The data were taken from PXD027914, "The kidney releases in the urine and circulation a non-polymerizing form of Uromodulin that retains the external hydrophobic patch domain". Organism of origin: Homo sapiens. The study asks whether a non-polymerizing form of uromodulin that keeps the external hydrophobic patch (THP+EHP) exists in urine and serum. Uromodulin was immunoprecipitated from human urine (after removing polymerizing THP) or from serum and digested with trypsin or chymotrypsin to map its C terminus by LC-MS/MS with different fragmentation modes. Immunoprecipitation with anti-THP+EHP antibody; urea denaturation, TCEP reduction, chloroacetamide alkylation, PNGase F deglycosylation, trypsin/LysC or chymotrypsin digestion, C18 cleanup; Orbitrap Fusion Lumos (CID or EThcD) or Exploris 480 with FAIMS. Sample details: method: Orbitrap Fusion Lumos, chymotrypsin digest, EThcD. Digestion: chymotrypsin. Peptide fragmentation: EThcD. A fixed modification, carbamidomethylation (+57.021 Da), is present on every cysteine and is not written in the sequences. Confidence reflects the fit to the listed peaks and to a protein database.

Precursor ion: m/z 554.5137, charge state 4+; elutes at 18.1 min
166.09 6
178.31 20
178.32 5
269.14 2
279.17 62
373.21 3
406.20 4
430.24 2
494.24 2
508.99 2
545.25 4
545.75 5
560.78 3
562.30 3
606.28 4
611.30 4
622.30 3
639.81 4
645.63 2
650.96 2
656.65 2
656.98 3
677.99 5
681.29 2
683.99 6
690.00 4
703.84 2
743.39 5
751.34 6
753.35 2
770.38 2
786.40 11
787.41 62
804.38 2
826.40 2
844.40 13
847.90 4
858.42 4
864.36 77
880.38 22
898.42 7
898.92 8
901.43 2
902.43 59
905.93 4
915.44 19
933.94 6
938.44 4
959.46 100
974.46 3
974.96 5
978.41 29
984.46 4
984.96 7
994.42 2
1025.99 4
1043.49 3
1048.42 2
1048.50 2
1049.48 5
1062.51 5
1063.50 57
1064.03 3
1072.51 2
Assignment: GGHHRTPVCTTGQGSGSTATVF [probable, 90%]
Modifications: only the fixed ones | Elemental formula: C91H143N31O32S | Error: +0.9 ppm | Protein match: Multimerin-2 (MMRN2, Q9H8L6) | Protein positions: 890-911 | Protein's organism: Homo sapiens | Neutral mass: 2214.026 Da | Order taken from the database: G1-H3, T6-V8, C9-T10, S15-G16
Annotated peaks: 166.09 is y1, 269.14 is c3, 406.20 is c4, 430.24 is c8(2+), 560.78 is c10(2+), 562.30 is c5, 611.30 is c11(2+), 622.30 is b12-H2O(2+), 639.81 is c12(2+), 650.96 is b20(3+), 656.65 is c20(3+), 656.98 is c20(3+)+i, 683.99 is b21(3+), 703.84 is c13(2+), 753.35 is z8, 804.38 is c16(2+), 826.40 is y9, 847.90 is c17(2+), 898.42 is c18(2+), 898.92 is c18(2+)+i, 905.93 is z18(2+), 933.94 is c19(2+), 938.44 is z10, 974.46 is z19(2+), 974.96 is z19(2+)+i, 984.46 is c20(2+), 984.96 is c20(2+)+i